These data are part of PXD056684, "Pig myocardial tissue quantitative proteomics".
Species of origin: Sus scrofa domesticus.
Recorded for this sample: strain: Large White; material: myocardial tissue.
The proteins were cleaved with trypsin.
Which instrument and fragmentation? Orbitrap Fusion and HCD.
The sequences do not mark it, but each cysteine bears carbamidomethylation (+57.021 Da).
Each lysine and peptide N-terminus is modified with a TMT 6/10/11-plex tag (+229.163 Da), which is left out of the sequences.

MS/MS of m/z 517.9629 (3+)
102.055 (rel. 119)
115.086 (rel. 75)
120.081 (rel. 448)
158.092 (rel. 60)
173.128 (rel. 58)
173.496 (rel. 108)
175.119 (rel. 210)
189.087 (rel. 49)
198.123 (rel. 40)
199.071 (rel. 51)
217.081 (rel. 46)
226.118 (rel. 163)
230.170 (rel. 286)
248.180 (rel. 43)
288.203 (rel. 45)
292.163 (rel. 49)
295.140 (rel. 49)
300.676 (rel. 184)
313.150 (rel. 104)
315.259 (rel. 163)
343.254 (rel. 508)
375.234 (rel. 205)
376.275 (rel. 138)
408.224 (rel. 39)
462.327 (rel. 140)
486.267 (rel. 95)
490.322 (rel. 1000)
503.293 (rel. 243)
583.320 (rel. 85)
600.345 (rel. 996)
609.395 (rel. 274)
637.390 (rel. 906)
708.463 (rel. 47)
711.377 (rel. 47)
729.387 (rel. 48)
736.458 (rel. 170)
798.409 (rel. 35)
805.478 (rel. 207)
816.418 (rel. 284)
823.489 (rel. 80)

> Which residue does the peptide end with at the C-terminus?
Arginine, written R.

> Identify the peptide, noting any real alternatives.
LFFVSEPQSIR (prob. 99%)

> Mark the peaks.
102.055: immonium E; 120.081: immonium F; 158.092: y1-17; 175.119: y1; 189.087: internal-SE-28; 198.123: internal-PQ-28; 199.071: internal-SE-18; 217.081: internal-SE; 226.118: internal-PQ; 230.170: tag ion; 288.203: y2; 292.163: y5-17(2+); 295.140: internal-PQS-18; 300.676: y5(2+); 313.150: internal-PQS; 315.259: a1; 343.254: b1; 375.234: y3; 462.327: a2; 486.267: y4-17; 490.322: b2; 503.293: y4; 583.320: y5-17; 600.345: y5; 609.395: a3; 637.390: b3; 708.463: a4; 711.377: y6-18; 729.387: y6; 736.458: b4; 798.409: y7-18; 805.478: b5-18; 816.418: y7; 823.489: b5